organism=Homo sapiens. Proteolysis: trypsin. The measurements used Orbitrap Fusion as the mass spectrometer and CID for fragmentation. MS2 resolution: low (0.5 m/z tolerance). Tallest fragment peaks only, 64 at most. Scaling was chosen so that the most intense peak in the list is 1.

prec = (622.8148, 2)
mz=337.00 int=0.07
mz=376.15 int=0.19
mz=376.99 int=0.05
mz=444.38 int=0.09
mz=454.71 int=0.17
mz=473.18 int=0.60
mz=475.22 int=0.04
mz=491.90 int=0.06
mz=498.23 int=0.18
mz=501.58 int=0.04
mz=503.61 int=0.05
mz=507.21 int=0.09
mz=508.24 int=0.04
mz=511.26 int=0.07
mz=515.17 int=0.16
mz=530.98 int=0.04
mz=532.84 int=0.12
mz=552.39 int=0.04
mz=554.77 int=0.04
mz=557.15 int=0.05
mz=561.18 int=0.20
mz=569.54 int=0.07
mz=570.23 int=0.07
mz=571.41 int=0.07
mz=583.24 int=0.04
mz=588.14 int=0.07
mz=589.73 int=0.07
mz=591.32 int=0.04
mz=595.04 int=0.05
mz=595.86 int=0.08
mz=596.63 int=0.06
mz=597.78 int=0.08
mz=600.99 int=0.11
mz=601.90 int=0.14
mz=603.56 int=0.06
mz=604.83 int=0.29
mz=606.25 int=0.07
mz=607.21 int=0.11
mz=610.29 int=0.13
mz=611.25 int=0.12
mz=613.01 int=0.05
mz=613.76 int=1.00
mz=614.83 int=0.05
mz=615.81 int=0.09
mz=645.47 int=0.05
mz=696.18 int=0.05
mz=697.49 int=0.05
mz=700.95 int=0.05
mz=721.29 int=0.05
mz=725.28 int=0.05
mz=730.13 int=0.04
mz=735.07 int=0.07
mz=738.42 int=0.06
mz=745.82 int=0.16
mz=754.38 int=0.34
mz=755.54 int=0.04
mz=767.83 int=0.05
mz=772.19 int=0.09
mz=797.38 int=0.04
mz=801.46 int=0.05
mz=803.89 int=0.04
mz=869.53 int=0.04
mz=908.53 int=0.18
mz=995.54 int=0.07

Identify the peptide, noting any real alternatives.
  (+229.16)-MMFVK(+42.01)SSGS (confidence 0.98)

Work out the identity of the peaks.
613.76 precursor-H2O²⁺, 908.53 b5, 498.23 b6²⁺, 454.71 b5²⁺, 507.21 y5, 606.25 y6, 995.54 b6, 738.42 b4, 508.24 y5 13C

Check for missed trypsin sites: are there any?
Count: 0.

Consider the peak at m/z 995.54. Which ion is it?
m/z 995.54: b6, the first 6 residues (MMFVKS), charge 1+.

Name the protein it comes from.
Small acidic protein (SMAP, O00193), residues 175 to 183.

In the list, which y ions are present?
y5 and y6.